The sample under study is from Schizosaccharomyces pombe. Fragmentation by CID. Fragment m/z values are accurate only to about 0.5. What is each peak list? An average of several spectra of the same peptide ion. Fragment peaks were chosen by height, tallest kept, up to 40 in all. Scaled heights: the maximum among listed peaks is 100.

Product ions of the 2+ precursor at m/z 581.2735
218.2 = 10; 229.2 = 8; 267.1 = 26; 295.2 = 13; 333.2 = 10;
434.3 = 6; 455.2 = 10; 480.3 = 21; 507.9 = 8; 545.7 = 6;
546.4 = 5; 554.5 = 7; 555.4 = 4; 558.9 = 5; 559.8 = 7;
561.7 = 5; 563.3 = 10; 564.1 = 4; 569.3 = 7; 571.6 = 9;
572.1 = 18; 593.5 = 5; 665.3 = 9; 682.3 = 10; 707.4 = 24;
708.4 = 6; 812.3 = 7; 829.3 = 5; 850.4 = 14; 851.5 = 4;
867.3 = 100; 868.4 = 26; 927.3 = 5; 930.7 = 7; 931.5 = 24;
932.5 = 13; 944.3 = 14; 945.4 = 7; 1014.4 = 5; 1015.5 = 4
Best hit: FFC(+57.02)NLFDAK [very high, 99%]
Modifications: carbamidomethylation on C3
Elemental formula: C55H76N12O14S
Theoretical neutral mass: 1160.5325 Da
Bond coverage: 8 of 8
Organism: Schizosaccharomyces pombe
Stretches of unproven order: none
Interpreted peaks:
218.2 = 10 <y2>; 229.2 = 8 <n/a>; 267.1 = 26 <a2>; 295.2 = 13 <b2>; 333.2 = 10 <y3>;
434.3 = 6 <y7++>; 455.2 = 10 <b3>; 480.3 = 21 <y4>; 507.9 = 8 <y8++>; 545.7 = 6 <n/a>;
546.4 = 5 <n/a>; 554.5 = 7 <n/a>; 555.4 = 4 <n/a>; 558.9 = 5 <n/a>; 559.8 = 7 <n/a>;
561.7 = 5 <n/a>; 563.3 = 10 <n/a>; 564.1 = 4 <n/a>; 569.3 = 7 <b4>; 571.6 = 9 <n/a>;
572.1 = 18 <prec-H2O++>; 593.5 = 5 <y5>; 665.3 = 9 <b5-NH3>; 682.3 = 10 <b5>; 707.4 = 24 <y6>;
708.4 = 6 <y6 13C>; 812.3 = 7 <b6-NH3>; 829.3 = 5 <b6>; 850.4 = 14 <y7-NH3>; 851.5 = 4 <y7-NH3 13C>;
867.3 = 100 <y7>; 868.4 = 26 <y7 13C>; 927.3 = 5 <b7-NH3>; 930.7 = 7 <n/a>; 931.5 = 24 <n/a>;
932.5 = 13 <n/a>; 944.3 = 14 <b7>; 945.4 = 7 <b7 13C>; 1014.4 = 5 <y8>; 1015.5 = 4 <b8>